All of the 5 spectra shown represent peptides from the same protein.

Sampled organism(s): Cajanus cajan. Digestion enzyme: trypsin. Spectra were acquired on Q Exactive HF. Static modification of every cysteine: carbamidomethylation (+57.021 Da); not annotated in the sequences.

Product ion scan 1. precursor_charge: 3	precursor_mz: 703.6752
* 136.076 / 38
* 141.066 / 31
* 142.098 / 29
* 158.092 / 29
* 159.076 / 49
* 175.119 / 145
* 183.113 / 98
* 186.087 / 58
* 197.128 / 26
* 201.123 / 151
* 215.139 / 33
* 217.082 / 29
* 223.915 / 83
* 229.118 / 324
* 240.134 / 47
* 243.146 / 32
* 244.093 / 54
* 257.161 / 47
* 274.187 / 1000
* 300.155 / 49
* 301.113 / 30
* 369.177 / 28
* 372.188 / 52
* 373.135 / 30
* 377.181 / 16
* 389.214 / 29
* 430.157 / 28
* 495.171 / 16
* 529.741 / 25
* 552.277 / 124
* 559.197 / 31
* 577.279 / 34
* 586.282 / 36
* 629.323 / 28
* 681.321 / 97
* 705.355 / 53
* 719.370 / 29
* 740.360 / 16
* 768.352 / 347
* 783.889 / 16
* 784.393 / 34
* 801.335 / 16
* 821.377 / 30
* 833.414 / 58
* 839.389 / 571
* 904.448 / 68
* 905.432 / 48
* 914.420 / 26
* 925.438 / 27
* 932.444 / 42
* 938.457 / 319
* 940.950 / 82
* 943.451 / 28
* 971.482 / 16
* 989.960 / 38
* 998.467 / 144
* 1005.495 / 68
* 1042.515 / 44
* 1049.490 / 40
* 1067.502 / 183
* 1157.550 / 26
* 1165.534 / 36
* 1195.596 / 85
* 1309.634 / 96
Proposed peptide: IDANEEKNKEVASEYDVR
Estimated confidence: 0.99
Explained peaks:
| m/z | ion |
|---|---|
| 175.119 | y1 |
| 274.187 | y2 |
| 389.214 | y3 |
| 552.277 | y4 |
| 681.321 | y5 |
| 768.352 | y6 |
| 839.389 | y7 |
| 938.457 | y8 |
| 1067.502 | y9 |
| 1195.596 | y10 |
| 1309.634 | y11 |
| 719.370 | y12++ |
| 783.889 | y13++ |
| 905.432 | y15++ |
| 940.950 | y16++ |
| 998.467 | y17++ |
| 229.118 | b2 |
| 300.155 | b3 |
| 914.420 | b8 |
| 1042.515 | b9 |
| 586.282 | b10++ |
| 158.092 | y1-NH3 |
| 257.161 | y2-NH3 |
| 372.188 | y3-NH3 |
| 821.377 | y7-H2O |
| 1049.490 | y9-H2O |
| 932.444 | y16-NH3++ |
| 989.960 | y17-NH3++ |
| 577.279 | b10-H2O++ |
| 201.123 | a2 |
| 141.066 | int(AS-H2O) |
| 159.076 | int(AS) |
| 186.087 | int(AN) |
| 217.082 | int(SE) |
| 243.146 | int(KN) |
| 244.093 | int(NE) |
| 301.113 | int(DAN) |
| 373.135 | int(NEE) |
| 430.157 | int(DANE) |
| 495.171 | int(SEYD) |
| 136.076 | immonium Y |

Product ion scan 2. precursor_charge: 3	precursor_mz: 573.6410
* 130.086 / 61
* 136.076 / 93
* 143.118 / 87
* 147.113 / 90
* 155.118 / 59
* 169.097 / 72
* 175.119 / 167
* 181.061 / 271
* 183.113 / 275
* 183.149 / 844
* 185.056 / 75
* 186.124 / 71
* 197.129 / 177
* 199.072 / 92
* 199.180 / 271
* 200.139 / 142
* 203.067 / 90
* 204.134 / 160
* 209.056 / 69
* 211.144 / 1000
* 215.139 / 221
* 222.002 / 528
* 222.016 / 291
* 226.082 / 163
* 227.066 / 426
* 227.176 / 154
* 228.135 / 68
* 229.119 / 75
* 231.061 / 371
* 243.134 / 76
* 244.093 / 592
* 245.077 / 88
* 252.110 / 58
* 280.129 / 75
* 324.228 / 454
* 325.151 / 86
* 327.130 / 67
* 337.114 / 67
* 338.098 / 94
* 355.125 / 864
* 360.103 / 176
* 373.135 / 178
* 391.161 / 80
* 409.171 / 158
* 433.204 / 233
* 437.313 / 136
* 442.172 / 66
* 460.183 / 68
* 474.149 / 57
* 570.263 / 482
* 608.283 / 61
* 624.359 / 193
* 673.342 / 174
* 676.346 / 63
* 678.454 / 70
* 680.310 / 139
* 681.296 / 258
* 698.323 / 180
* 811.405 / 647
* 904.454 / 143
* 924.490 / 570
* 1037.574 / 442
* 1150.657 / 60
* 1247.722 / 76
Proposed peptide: EDQVPLIIIQHNDGK
Estimated confidence: 0.99
Explained peaks:
| m/z | ion |
|---|---|
| 147.113 | y1 |
| 204.134 | y2 |
| 433.204 | y4 |
| 570.263 | y5 |
| 698.323 | y6 |
| 811.405 | y7 |
| 924.490 | y8 |
| 1037.574 | y9 |
| 1150.657 | y10 |
| 1247.722 | y11 |
| 624.359 | y11++ |
| 245.077 | b2 |
| 373.135 | b3 |
| 130.086 | y1-NH3 |
| 186.124 | y2-H2O |
| 680.310 | y6-H2O |
| 681.296 | y6-NH3 |
| 227.066 | b2-H2O |
| 355.125 | b3-H2O |
| 324.228 | int(PLI) |
| 437.313 | int(PLII) |
| 678.454 | int(PLIIIQ) |

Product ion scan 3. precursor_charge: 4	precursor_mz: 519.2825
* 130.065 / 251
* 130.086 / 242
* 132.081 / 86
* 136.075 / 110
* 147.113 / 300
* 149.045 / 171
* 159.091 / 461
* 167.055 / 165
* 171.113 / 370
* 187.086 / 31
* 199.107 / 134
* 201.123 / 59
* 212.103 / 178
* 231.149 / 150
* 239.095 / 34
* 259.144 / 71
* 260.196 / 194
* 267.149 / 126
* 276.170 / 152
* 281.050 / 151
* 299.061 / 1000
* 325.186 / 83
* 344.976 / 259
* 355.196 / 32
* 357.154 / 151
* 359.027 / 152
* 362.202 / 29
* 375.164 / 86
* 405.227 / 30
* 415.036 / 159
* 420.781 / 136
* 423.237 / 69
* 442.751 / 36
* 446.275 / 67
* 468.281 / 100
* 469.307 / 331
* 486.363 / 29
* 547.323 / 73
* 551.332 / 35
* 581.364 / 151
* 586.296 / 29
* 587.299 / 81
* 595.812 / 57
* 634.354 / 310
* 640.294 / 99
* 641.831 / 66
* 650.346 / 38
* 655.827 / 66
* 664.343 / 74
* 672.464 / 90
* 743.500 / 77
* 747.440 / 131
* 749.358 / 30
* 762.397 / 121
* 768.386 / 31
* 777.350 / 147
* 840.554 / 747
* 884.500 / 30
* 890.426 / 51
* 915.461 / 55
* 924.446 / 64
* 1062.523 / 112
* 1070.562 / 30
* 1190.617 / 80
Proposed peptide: KFFKPNLEADHISTWLK
Estimated confidence: 0.99
Explained peaks:
| m/z | ion |
|---|---|
| 147.113 | y1 |
| 260.196 | y2 |
| 446.275 | y3 |
| 547.323 | y4 |
| 634.354 | y5 |
| 747.440 | y6 |
| 884.500 | y7 |
| 442.751 | y7++ |
| 1070.562 | y9 |
| 762.397 | y13++ |
| 276.170 | b2 |
| 423.237 | b3 |
| 551.332 | b4 |
| 1190.617 | b10 |
| 595.812 | b10++ |
| 664.343 | b11++ |
| 130.086 | y1-NH3 |
| 259.144 | b2-NH3 |
| 405.227 | b3-H2O |
| 587.299 | b10-NH3++ |
| 655.827 | b11-NH3++ |
| 325.186 | int(PNL) |
| 357.154 | int(STW-H2O) |
| 375.164 | int(STW) |
| 640.294 | int(PNLEAD) |
| 159.091 | immonium W |
Likely interfering peptide: TPPASVLLLK (2+, m/z 519.83): b2 199.107, y4 486.363, y6 672.464, y7 743.500, y8 840.554

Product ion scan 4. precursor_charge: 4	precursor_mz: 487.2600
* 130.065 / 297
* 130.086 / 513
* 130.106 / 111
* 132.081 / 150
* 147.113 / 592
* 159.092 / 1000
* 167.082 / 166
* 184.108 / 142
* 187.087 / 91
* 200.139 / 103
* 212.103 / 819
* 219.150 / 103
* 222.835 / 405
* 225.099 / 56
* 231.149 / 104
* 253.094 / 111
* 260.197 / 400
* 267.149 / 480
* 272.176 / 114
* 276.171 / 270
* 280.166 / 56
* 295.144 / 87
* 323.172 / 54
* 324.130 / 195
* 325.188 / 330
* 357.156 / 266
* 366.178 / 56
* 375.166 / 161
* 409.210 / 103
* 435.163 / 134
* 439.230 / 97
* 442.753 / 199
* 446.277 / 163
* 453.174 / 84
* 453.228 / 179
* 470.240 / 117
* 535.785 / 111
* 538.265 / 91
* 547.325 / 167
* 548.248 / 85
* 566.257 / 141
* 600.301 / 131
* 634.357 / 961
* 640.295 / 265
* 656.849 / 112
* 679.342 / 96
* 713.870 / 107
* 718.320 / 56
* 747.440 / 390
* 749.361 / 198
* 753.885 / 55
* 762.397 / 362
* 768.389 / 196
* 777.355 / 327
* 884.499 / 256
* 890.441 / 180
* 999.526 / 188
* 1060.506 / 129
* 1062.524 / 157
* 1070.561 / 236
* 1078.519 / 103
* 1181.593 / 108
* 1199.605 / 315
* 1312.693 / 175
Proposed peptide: FFKPNLEADHISTWLK
Estimated confidence: 0.99
Explained peaks:
| m/z | ion |
|---|---|
| 147.113 | y1 |
| 260.197 | y2 |
| 446.277 | y3 |
| 547.325 | y4 |
| 634.357 | y5 |
| 747.440 | y6 |
| 884.499 | y7 |
| 442.753 | y7++ |
| 999.526 | y8 |
| 1070.561 | y9 |
| 535.785 | y9++ |
| 713.870 | y12++ |
| 762.397 | y13++ |
| 295.144 | b2 |
| 1062.524 | b9 |
| 600.301 | b10++ |
| 130.086 | y1-NH3 |
| 753.885 | y13-NH3++ |
| 267.149 | a2 |
| 184.108 | int(PN-CO) |
| 212.103 | int(PN) |
| 225.099 | int(DH-CO) |
| 253.094 | int(DH) |
| 276.171 | int(FK) |
| 324.130 | int(ADH) |
| 325.188 | int(PNL) |
| 357.156 | int(STW-H2O) |
| 366.178 | int(DHI) |
| 375.166 | int(STW) |
| 439.230 | int(HIST) |
| 453.174 | int(EADH) |
| 640.295 | int(PNLEAD) |
| 159.092 | immonium W |

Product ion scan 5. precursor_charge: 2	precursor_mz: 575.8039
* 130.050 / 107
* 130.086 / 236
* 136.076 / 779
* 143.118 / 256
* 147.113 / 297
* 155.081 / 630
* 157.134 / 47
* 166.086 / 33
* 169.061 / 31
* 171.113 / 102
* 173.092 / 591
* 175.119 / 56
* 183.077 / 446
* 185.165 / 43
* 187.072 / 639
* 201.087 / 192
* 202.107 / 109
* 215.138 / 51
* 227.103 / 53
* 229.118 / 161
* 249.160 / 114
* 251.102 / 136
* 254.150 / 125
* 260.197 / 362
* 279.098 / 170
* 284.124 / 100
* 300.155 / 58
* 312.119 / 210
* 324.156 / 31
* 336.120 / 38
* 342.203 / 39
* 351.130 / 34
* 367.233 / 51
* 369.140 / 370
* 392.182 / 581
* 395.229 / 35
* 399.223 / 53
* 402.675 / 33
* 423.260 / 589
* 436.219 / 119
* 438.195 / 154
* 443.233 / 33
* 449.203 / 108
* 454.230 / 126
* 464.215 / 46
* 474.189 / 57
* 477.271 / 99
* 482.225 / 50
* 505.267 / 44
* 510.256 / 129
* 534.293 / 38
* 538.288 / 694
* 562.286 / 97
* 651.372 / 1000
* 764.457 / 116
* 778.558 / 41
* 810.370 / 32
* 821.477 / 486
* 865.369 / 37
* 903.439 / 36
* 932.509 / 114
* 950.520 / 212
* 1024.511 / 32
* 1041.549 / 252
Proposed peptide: EAEGIIDYLK
Estimated confidence: 0.99
Explained peaks:
| m/z | ion |
|---|---|
| 147.113 | y1 |
| 260.197 | y2 |
| 423.260 | y3 |
| 538.288 | y4 |
| 651.372 | y5 |
| 764.457 | y6 |
| 821.477 | y7 |
| 950.520 | y8 |
| 201.087 | b2 |
| 130.086 | y1-NH3 |
| 932.509 | y8-H2O |
| 183.077 | b2-H2O |
| 312.119 | b3-H2O |
| 369.140 | b4-H2O |
| 482.225 | b5-H2O |
| 173.092 | a2 |
| 143.118 | int(GI-CO) |
| 169.061 | int(EG-H2O) |
| 171.113 | int(GI) |
| 187.072 | int(EG) |
| 229.118 | int(ID) |
| 251.102 | int(DY-CO) |
| 279.098 | int(DY) |
| 300.155 | int(EGI) |
| 342.203 | int(IID) |
| 392.182 | int(IDY) |
| 399.223 | int(GIID) |
| 505.267 | int(IIDY) |
| 136.076 | immonium Y |

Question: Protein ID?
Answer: Protein disulfide-isomerase (KK1_003181, A0A151SQ13).

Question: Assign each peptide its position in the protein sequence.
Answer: IDANEEKNKEVASEYDVR (104-121), EAEGIIDYLK (144-153), EDQVPLIIIQHNDGK (337-351), KFFKPNLEADHISTWLK (352-368), FFKPNLEADHISTWLK (353-368).

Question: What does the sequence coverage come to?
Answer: 60/520 residues (12%).